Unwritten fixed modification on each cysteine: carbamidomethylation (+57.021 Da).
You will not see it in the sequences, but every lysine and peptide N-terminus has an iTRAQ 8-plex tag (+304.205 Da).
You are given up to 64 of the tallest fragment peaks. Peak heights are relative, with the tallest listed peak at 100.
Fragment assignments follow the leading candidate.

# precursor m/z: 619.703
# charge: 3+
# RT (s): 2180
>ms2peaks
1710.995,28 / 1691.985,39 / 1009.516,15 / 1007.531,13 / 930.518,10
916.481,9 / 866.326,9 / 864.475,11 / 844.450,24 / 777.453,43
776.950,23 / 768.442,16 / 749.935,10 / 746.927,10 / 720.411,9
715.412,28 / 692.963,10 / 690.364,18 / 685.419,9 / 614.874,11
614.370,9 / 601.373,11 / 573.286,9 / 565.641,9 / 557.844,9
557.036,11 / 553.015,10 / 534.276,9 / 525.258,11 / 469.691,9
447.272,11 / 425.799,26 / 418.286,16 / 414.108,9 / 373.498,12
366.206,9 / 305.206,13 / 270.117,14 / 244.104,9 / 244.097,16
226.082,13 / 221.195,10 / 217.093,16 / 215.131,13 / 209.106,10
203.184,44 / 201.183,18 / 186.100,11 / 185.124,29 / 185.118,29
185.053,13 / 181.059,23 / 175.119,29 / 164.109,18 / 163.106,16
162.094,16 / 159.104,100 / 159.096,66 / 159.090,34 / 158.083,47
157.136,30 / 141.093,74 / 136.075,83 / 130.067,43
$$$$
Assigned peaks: 175.119 [y1 +R]; 601.373 [y5]; 715.412 [y6 +N]; 844.450 [y7 +E]; 1007.531 [y8 +Y]; 720.411 [y9++ +K]; 425.799 [b2++ +LK]; 749.935 [b7++]; 776.950 [b8-NH3++]; 136.075 [immonium Y]; 777.453 [b8-NH3++ 13C]
Peptide call: LKYENELALR [very strong]
PTMs: only the fixed ones; Cleavages seen: 7 of 9; Measured neutral mass: 1856.087 Da; Residues whose order the peaks leave open: E6-L7, A8-L9

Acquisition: Organism of origin: Mus musculus. Experimental condition: genotype: wild type; material: skeletal muscle; extract: bead-bound proteins from SOD1 pull-down. Proteins were subjected to digestion with trypsin. Instrument for these spectra: 5800 TOF/TOF.